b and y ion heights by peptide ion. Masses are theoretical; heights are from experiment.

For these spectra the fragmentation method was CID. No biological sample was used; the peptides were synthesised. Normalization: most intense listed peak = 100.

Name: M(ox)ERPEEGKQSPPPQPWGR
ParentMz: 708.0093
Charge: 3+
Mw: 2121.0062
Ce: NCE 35
• 232.140|1 <y2>
• 277.085|1 <b2>
• 370.696|8 <y6++>
• 418.220|2 <y3>
• 419.222|30 <y7++>
• 433.186|7 <b3>
• 467.748|100 <y8++>
• 487.224|5 <b8++>
• 511.264|7 <y9++>
• 515.273|25 <y4>
• 530.239|3 <b4>
• 551.253|23 <b9++>
• 575.294|3 <y10++>
• 594.769|25 <b10++>
• 639.341|2 <y11++>
• 643.331|23 <y5>
• 659.282|15 <b5>
• 667.852|12 <y12++>
• 691.822|19 <b12++>
• 732.373|5 <y13++>
• 740.384|23 <y6>
• 788.324|17 <b6>
• 796.894|3 <y14++>
• 804.378|12 <b14++>
• 837.437|45 <y7>
• 845.346|12 <b7>
• 852.904|2 <b15++>
• 923.471|8 <y16++>
• 934.489|70 <y8>
• 945.944|4 <b16++>
• 973.441|32 <b8>
• 974.455|18 <b17++>
• 987.993|4 <y17++>
• 1021.521|39 <y9>
• 1101.499|6 <b9>
• 1149.580|4 <y10>
• 1188.531|18 <b10>

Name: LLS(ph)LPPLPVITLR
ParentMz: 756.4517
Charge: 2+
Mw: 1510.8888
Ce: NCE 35
• 227.175|3 <b2>
• 389.251|4 <y3>
• 394.174|3 <b3>
• 454.800|1 <y8++>
• 502.335|3 <y4>
• 503.326|33 <y9++>
• 507.258|1 <b4>
• 559.868|3 <y10++>
• 601.403|2 <y5>
• 604.311|1 <b5>
• 643.368|7 <y11++>
• 698.456|23 <y6>
• 699.910|30 <y12++>
• 701.363|5 <b6>
• 811.540|1 <y7>
• 814.447|4 <b7>
• 908.593|5 <y8>
• 1005.646|100 <y9>
• 1118.730|2 <y10>

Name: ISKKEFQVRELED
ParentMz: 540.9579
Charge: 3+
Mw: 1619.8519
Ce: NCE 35
• 201.123|2 <b2>
• 431.245|2 <b7++>
• 444.725|4 <y7++>
• 457.313|1 <b4>
• 480.779|3 <b8++>
• 505.214|1 <y4>
• 518.259|2 <y8++>
• 558.830|3 <b9++>
• 623.351|7 <b10++>
• 646.828|5 <y10++>
• 661.315|4 <y5>
• 679.893|32 <b11++>
• 710.875|11 <y11++>
• 744.414|100 <b12++>
• 754.391|40 <y12++>
• 760.384|7 <y6>

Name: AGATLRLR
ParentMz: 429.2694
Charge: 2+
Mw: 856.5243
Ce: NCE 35
• 129.066|14 <b2>
• 175.119|90 <y1>
• 200.103|23 <b3>
• 279.198|12 <y4++>
• 285.672|2 <b6++>
• 288.203|50 <y2>
• 301.151|17 <b4>
• 329.722|31 <y5++>
• 342.214|5 <b7++>
• 365.240|43 <y6++>
• 393.751|61 <y7++>
• 414.235|6 <b5>
• 444.304|13 <y3>
• 557.388|19 <y4>
• 570.336|77 <b6>
• 658.436|15 <y5>
• 683.420|100 <b7>
• 729.473|4 <y6>

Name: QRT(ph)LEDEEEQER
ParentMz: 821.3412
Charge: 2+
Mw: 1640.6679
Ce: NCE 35
• 285.167|7 <b2>
• 304.162|12 <y2>
• 432.220|69 <y3>
• 466.181|4 <b3>
• 476.692|1 <b7++>
• 561.263|69 <y4>
• 690.305|80 <y5>
• 708.308|12 <b5>
• 757.312|44 <y11++>
• 819.348|44 <y6>
• 934.375|100 <y7>
• 952.377|2 <b7>
• 1063.417|46 <y8>
• 1176.501|39 <y9>
• 1357.516|27 <y10>
• 1467.563|5 <b11>

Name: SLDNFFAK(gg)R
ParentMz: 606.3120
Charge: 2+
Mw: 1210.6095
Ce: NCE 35
• 175.119|4 <y1>
• 201.123|9 <b2>
• 316.150|9 <b3>
• 391.719|3 <y5++>
• 417.257|29 <y2>
• 430.193|9 <b4>
• 448.741|9 <y6++>
• 488.294|58 <y3>
• 506.254|70 <y7++>
• 562.796|6 <y8++>
• 577.262|36 <b5>
• 635.362|100 <y4>
• 724.330|7 <b6>
• 782.431|30 <y5>
• 795.367|3 <b7>
• 896.474|25 <y6>
• 1011.501|30 <y7>
• 1037.505|20 <b8>

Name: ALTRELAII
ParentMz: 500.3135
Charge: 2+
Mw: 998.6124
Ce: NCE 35
• 185.128|11 <b2>
• 245.186|41 <y2>
• 286.176|2 <b3>
• 316.223|13 <y3>
• 378.224|13 <b7++>
• 429.307|3 <y4>
• 434.766|75 <b8++>
• 442.277|6 <b4>
• 464.795|2 <y8++>
• 571.320|2 <b5>
• 684.404|33 <b6>
• 714.451|3 <y6>
• 755.441|100 <b7>
• 815.499|9 <y7>
• 868.525|62 <b8>

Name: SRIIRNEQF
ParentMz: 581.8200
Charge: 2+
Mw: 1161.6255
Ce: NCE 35
• 244.140|14 <b2>
• 294.145|5 <y2>
• 313.708|11 <b5++>
• 357.224|8 <b3>
• 370.730|22 <b6++>
• 435.251|100 <b7++>
• 470.309|24 <b4>
• 499.281|65 <b8++>
• 538.304|5 <y8++>
• 626.410|8 <b5>
• 693.331|11 <y5>
• 806.416|16 <y6>
• 869.495|8 <b7>
• 919.500|32 <y7>